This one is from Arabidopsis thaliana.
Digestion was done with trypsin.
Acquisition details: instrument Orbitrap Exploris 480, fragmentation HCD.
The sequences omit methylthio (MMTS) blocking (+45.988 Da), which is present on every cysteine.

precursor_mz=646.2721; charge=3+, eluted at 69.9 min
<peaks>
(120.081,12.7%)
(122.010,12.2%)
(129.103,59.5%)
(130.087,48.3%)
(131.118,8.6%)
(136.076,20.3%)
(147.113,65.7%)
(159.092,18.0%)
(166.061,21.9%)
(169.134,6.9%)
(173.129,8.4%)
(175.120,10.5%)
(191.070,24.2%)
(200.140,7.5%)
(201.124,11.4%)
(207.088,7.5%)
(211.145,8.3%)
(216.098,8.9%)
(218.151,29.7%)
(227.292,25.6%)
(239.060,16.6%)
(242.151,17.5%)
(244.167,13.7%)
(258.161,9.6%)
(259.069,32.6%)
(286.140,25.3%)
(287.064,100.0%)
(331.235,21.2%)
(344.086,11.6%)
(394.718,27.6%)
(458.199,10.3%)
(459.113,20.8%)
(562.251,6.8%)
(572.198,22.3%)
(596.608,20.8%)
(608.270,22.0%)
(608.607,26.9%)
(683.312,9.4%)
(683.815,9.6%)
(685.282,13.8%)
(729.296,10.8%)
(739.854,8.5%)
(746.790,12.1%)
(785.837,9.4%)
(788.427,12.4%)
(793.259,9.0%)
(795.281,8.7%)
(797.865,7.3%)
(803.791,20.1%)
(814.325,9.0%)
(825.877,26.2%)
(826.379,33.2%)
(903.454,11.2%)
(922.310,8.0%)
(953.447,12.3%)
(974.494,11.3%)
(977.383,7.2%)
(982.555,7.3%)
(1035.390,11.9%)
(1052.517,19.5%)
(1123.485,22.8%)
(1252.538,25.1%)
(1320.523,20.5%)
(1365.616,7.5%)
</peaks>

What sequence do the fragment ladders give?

Precursor (3+) at m/z 646.2721: neutral mass 1935.794 Da.

From the C-terminus, the y series, with water plus one proton (19.018) as its origin:
y1 147.113: +128.095 = K
y2 218.151: +71.038 = A
y3 331.235: +113.084 = L/I
y 788.427: +457.192 = a stretch of undetermined residues
y 903.454: +115.027 = D
y 974.494: +71.040 = A
y 1123.485: +148.991 = C(+45.99)
y 1252.538: +129.053 = E
y 1365.616: +113.078 = L/I
Subtract the last y ion from the whole peptide (MH+): 571.19 = a stretch of undetermined residues

The b ladder begins at 1.007 (a proton) and is read from the N-terminus:
b2 287.064: +286.057 = a mass that would fit C(+45.99) + H
b3 344.086: +57.022 = G
b4 459.113: +115.027 = D
b5 572.198: +113.085 = L/I
b6 685.282: +113.084 = L/I
b7 814.325: +129.043 = E

Result: (286.057 Da)GDLLECAD(457.192 Da)LAK, incomplete where a mass is shown. Read L as L or I.

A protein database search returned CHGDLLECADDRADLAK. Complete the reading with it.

286.057: C(mmts)H, 286.056 by calculation
457.192: DRAD, 457.192 by calculation
The whole peptide comes to 1935.795 Da, against 1935.794 measured.

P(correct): 99%
Explained peaks: 122.010 a1, 129.103 y1-H2O, 130.087 y1-NH3, 147.113 y1, 200.140 y2-H2O, 201.124 y2-NH3, 218.151 y2, 259.069 a2, 286.140 internal-GDL, 287.064 b2, 331.235 y3, 344.086 b3, 394.718 y7(2+), 458.199 internal-ADDR, 459.113 b4, 562.251 y10(2+), 572.198 b5, 596.608 y16(3+), 683.312 y12(2+), 683.815 y12(2+) 13C, 685.282 b6, 739.854 y13(2+), 788.427 y7, 795.281 b14-NH3(2+), 803.791 b14(2+), 814.325 b7, 825.877 y15(2+), 826.379 y15(2+) 13C, 903.454 y8, 974.494 y9, 1123.485 y10, 1252.538 y11, 1365.616 y12